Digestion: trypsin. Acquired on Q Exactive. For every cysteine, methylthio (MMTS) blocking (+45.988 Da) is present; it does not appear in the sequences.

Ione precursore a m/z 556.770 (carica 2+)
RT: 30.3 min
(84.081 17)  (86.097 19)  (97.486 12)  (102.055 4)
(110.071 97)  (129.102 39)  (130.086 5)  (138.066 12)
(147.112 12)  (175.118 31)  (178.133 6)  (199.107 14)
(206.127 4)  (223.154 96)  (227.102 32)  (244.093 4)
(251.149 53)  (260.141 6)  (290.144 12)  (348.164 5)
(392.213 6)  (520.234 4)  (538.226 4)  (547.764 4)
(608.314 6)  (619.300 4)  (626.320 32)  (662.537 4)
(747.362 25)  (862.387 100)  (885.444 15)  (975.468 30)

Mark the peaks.
175.118 = y1 +R, 290.144 = y2 +D, 520.234 = y4 +TE, 619.300 = y5 +V, 747.362 = y6 +Q, 862.387 = y7 +D, 975.468 = y8 +I, 251.149 = b2 +HI, 348.164 = b3-H2O, 223.154 = a2, 547.764 = precursor-H2O²⁺, 244.093 = int(DQ), 86.097 = imm. L/I, 102.055 = imm. E, 110.071 = imm. H

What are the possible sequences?
HIDQVTEDR
Reliability: confident

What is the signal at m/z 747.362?
At m/z 747.362 the ion is y6, which denotes the last 6 residues (QVTEDR), charge 1+.

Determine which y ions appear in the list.
y1, y2, y4, y5, y6, y7 and y8.